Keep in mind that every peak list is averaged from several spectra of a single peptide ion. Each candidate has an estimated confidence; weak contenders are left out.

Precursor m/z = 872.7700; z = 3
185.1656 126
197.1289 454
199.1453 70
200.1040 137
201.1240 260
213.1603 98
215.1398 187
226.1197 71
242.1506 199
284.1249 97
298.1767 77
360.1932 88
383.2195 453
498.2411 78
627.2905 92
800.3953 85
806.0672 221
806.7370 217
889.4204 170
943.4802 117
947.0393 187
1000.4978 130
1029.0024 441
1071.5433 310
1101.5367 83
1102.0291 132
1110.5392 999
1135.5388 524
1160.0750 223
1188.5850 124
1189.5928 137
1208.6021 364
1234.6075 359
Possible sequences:
  SLPVYGNGQQIRDWLYVEDHAR (99%)
PTMs: none
Formula: C117H174N34O35
Theoretical neutral mass: 2615.2881 Da
Cleavages seen: 11 of 21
From protein: dTDP-glucose 4,6-dehydratase 2 (rffG, P27830)
Fragment assignments: 197.1289 int PV; 201.1240 b2; 242.1506 int QI; 298.1767 b3; 360.1932 int PVY; 383.2195 y3; 498.2411 y4; 627.2905 y5; 806.0672 y20^3; 889.4204 y7; 943.4802 y15^2; 1000.4978 y16^2; 1029.0024 y17^2; 1101.5367 y18-H2O^2; 1102.0291 y18-NH3^2; 1110.5392 y18^2; 1160.0750 y19^2; 1188.5850 y9; 1189.5928 y9 M+1; 1208.6021 y20^2

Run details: Organism(s): Escherichia coli. MS2 fragmentation method: HCD.